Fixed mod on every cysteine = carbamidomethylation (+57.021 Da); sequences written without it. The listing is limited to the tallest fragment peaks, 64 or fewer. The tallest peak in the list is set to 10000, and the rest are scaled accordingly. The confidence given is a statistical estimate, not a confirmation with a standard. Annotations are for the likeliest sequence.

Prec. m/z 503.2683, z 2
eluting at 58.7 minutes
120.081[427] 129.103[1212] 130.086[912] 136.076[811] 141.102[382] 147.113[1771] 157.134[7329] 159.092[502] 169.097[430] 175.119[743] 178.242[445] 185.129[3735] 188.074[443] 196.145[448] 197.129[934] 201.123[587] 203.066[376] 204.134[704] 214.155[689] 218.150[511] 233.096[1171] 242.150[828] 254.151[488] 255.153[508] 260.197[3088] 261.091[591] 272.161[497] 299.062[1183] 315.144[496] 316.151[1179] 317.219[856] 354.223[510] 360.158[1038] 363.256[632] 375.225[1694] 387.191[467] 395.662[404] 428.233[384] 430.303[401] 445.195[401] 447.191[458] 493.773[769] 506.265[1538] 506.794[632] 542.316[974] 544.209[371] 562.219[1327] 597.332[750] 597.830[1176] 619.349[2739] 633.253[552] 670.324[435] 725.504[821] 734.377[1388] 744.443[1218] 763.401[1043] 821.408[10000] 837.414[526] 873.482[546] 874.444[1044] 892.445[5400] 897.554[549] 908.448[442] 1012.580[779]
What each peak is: {"y7": 821.41, "a2": 157.13, "y8": 892.45, "b2": 185.13, "y2": 260.20, "y5": 619.35, "y1": 147.11, "y3": 375.23, "y4": 506.27, "y6": 734.38, "y1-H2O": 129.10, "SDL internal": 316.15, "DLM internal": 360.16, "y1-NH3": 130.09, "b3": 272.16, "b3-H2O": 254.15, "b4": 387.19, "SDLM internal": 447.19, "SD internal": 203.07}
ID: LASDLMDLK 0.99
Modifications: none; Elemental formula: C43H76N10O15S; Theoretical neutral mass: 1004.5212 Da; Precursor mass error: +0.8 ppm; Explained intensity: 60%; Backbone bonds with an ion: 8 of 8; Precursor neutral mass: 1004.522 Da; Order not fixed by the main ion series: none

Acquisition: Species sampled: Moorella thermoacetica ATCC 39073. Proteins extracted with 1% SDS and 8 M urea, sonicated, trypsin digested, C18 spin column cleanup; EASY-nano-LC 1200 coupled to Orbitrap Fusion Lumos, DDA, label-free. The sample: strain: ATCC 39073. The proteins had been digested by trypsin. Instrument: Orbitrap Fusion Lumos (fragmentation by HCD).